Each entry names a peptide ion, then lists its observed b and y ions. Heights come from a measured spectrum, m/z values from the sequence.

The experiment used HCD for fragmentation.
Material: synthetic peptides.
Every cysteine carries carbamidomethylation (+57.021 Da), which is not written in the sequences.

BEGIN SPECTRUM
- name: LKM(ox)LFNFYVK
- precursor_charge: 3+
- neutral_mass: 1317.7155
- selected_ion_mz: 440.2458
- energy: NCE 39
peak 147.113 100 <y1+>
peak 195.114 9 <b3++>
peak 242.186 48 <b2+>
peak 246.181 88 <y2+>
peak 278.660 2 <y4++>
peak 389.222 45 <b3+>
peak 409.245 59 <y3+>
peak 502.306 19 <b4+>
peak 556.313 28 <y4+>
peak 649.374 4 <b5+>
peak 670.356 16 <y5+>
peak 763.417 2 <b6+>
peak 817.424 3 <y6+>
peak 930.508 2 <y7+>
END SPECTRUM

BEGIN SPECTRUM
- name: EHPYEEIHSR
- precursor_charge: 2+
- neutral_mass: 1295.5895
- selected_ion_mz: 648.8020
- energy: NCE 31
peak 175.119 1 <y1+>
peak 262.151 2 <y2+>
peak 267.109 56 <b2+>
peak 364.162 1 <b3+>
peak 399.210 4 <y3+>
peak 512.294 5 <y4+>
peak 515.751 20 <y8++>
peak 527.225 1 <b4+>
peak 584.281 4 <y9++>
peak 641.337 7 <y5+>
peak 770.379 10 <y6+>
peak 933.442 10 <y7+>
peak 1030.495 100 <y8+>
END SPECTRUM

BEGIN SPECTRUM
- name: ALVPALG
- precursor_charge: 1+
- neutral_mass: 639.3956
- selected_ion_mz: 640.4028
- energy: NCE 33
peak 185.128 23 <b2+>
peak 189.123 14 <y2+>
peak 260.160 8 <y3+>
peak 284.197 6 <b3+>
peak 357.213 100 <y4+>
peak 381.250 3 <b4+>
peak 452.287 3 <b5+>
peak 456.282 5 <y5+>
peak 565.371 2 <b6+>
END SPECTRUM

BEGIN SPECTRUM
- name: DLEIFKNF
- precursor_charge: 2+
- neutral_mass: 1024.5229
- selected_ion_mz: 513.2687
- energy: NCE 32
peak 166.086 24 <y1+>
peak 229.118 100 <b2+>
peak 278.150 3 <y4++>
peak 280.129 18 <y2+>
peak 334.692 2 <y5++>
peak 358.161 61 <b3+>
peak 408.224 53 <y3+>
peak 471.245 8 <b4+>
peak 555.293 55 <y4+>
peak 618.313 2 <b5+>
peak 668.377 27 <y5+>
peak 746.408 1 <b6+>
peak 797.419 35 <y6+>
peak 860.451 5 <b7+>
END SPECTRUM

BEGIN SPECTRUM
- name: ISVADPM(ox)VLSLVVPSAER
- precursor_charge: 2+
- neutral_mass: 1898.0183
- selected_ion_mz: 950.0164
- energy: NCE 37
peak 175.119 23 <y1+>
peak 201.123 17 <b2+>
peak 300.192 11 <b3+>
peak 371.229 3 <b4+>
peak 375.199 3 <y3+>
peak 462.231 3 <y4+>
peak 486.256 3 <b5+>
peak 559.283 93 <y5+>
peak 658.352 46 <y6+>
peak 707.392 5 <y13++>
peak 730.344 3 <b7+>
peak 757.420 42 <y7+>
peak 870.504 36 <y8+>
peak 957.536 100 <y9+>
peak 1070.620 80 <y10+>
peak 1169.689 39 <y11+>
peak 1316.724 3 <y12+>
peak 1413.777 15 <y13+>
END SPECTRUM

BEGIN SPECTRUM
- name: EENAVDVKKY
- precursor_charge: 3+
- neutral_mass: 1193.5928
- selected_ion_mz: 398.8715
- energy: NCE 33
peak 182.081 39 <y1+>
peak 219.639 2 <y3++>
peak 259.092 8 <b2+>
peak 269.173 88 <y4++>
peak 310.176 100 <y2+>
peak 326.687 42 <y5++>
peak 373.135 7 <b3+>
peak 376.221 33 <y6++>
peak 411.740 19 <y7++>
peak 438.271 83 <y3+>
peak 444.173 6 <b4+>
peak 468.761 9 <y8++>
peak 507.267 2 <b9++>
peak 537.340 37 <y4+>
peak 652.366 86 <y5+>
peak 751.435 22 <y6+>
peak 822.472 7 <y7+>
END SPECTRUM

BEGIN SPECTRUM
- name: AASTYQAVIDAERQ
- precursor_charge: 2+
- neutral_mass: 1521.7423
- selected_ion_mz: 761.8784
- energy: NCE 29
peak 143.081 34 <b2+>
peak 147.076 13 <y1+>
peak 230.114 15 <b3+>
peak 303.178 25 <y2+>
peak 331.161 12 <b4+>
peak 432.220 13 <y3+>
peak 494.225 13 <b5+>
peak 503.257 54 <y4+>
peak 596.801 3 <y10++>
peak 618.284 70 <y5+>
peak 622.283 10 <b6+>
peak 647.325 1 <y11++>
peak 693.320 12 <b7+>
peak 731.368 100 <y6+>
peak 792.389 7 <b8+>
peak 830.437 74 <y7+>
peak 901.474 96 <y8+>
peak 905.473 1 <b9+>
peak 1029.532 68 <y9+>
peak 1192.596 36 <y10+>
peak 1293.643 9 <y11+>
peak 1376.680 2 <b13+>
peak 1380.675 6 <y12+>
END SPECTRUM

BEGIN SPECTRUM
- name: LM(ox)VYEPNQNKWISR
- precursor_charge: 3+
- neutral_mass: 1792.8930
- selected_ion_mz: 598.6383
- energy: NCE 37
peak 175.119 17 <y1+>
peak 261.127 54 <b2+>
peak 262.151 26 <y2+>
peak 345.208 1 <y5++>
peak 360.195 11 <b3+>
peak 375.235 31 <y3+>
peak 402.230 2 <y6++>
peak 466.259 2 <y7++>
peak 523.281 16 <y8++>
peak 561.314 60 <y4+>
peak 571.807 100 <y9++>
peak 636.328 5 <y10++>
peak 652.301 2 <b5+>
peak 689.409 21 <y5+>
peak 717.860 9 <y11++>
peak 767.394 5 <y12++>
peak 803.452 26 <y6+>
peak 931.511 17 <y7+>
peak 1045.554 15 <y8+>
peak 1142.607 67 <y9+>
peak 1271.649 9 <y10+>
peak 1434.712 4 <y11+>
END SPECTRUM

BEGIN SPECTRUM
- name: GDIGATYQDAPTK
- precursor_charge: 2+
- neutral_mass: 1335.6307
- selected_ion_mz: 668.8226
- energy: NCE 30
peak 147.113 7 <y1+>
peak 173.056 8 <b2+>
peak 248.160 7 <y2+>
peak 286.140 13 <b3+>
peak 343.161 22 <b4+>
peak 345.213 62 <y3+>
peak 411.703 3 <y7++>
peak 414.198 18 <b5+>
peak 416.250 30 <y4+>
peak 462.227 3 <y8++>
peak 515.246 7 <b6+>
peak 582.798 9 <y11++>
peak 659.336 28 <y6+>
peak 822.399 49 <y7+>
peak 923.447 84 <y8+>
peak 994.484 33 <y9+>
peak 1051.505 100 <y10+>
END SPECTRUM

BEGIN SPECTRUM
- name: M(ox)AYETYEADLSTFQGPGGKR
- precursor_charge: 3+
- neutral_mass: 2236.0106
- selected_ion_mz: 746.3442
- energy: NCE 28
peak 175.119 8 <y1+>
peak 219.080 57 <b2+>
peak 257.658 2 <y5++>
peak 286.169 2 <y6++>
peak 382.143 50 <b3+>
peak 423.733 5 <y8++>
peak 474.257 2 <y9++>
peak 511.186 11 <b4+>
peak 514.310 15 <y5+>
peak 517.773 11 <y10++>
peak 571.331 38 <y6+>
peak 574.315 14 <y11++>
peak 612.233 2 <b5+>
peak 631.828 9 <y12++>
peak 667.347 25 <y13++>
peak 699.390 25 <y7+>
peak 731.868 35 <y14++>
peak 813.400 47 <y15++>
peak 846.458 20 <y8+>
peak 863.923 83 <y16++>
peak 904.339 5 <b7+>
peak 928.445 78 <y17++>
peak 947.506 19 <y9+>
peak 1009.976 100 <y18++>
peak 1034.538 30 <y10+>
peak 1045.495 26 <y19++>
peak 1090.403 8 <b9+>
peak 1147.622 12 <y11+>
peak 1262.649 8 <y12+>
peak 1333.686 9 <y13+>
peak 1462.729 2 <y14+>
END SPECTRUM

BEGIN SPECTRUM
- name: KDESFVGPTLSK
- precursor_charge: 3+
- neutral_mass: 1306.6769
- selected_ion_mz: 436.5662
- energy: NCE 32
peak 147.113 10 <y1+>
peak 234.145 27 <y2+>
peak 244.129 18 <b2+>
peak 273.168 28 <y5++>
peak 301.679 6 <y6++>
peak 347.229 25 <y3+>
peak 373.172 7 <b3+>
peak 448.277 25 <y4+>
peak 460.204 18 <b4+>
peak 545.329 33 <y5+>
peak 602.351 100 <y6+>
peak 607.272 90 <b5+>
peak 701.419 12 <y7+>
peak 706.341 4 <b6+>
peak 763.362 2 <b7+>
END SPECTRUM

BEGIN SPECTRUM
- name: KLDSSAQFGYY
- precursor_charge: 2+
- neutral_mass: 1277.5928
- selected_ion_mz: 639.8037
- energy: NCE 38
peak 182.081 100 <y1+>
peak 242.186 6 <b2+>
peak 301.661 2 <b6++>
peak 345.145 33 <y2+>
peak 357.213 13 <b3+>
peak 365.690 3 <b7++>
peak 439.224 2 <b8++>
peak 444.245 7 <b4+>
peak 531.277 13 <b5+>
peak 602.314 33 <b6+>
peak 730.373 73 <b7+>
peak 877.441 6 <b8+>
peak 934.463 29 <b9+>
peak 1097.526 5 <b10+>
END SPECTRUM

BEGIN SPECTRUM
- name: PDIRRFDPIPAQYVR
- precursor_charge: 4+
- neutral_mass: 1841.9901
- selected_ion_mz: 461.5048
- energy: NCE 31
peak 175.119 17 <y1+>
peak 213.087 1 <b2+>
peak 219.129 2 <y3++>
peak 274.187 14 <y2+>
peak 300.828 14 <b7+++>
peak 333.179 6 <b8+++>
peak 367.203 10 <y6++>
peak 393.224 8 <b6++>
peak 403.224 2 <b10+++>
peak 437.251 55 <y3+>
peak 450.738 73 <b7++>
peak 499.264 36 <b8++>
peak 555.806 100 <b9++>
peak 565.309 35 <y4+>
peak 604.333 4 <b10++>
peak 636.346 15 <y5+>
peak 639.851 23 <b11++>
peak 703.881 5 <b12++>
peak 733.399 13 <y6+>
peak 900.469 2 <b7+>
END SPECTRUM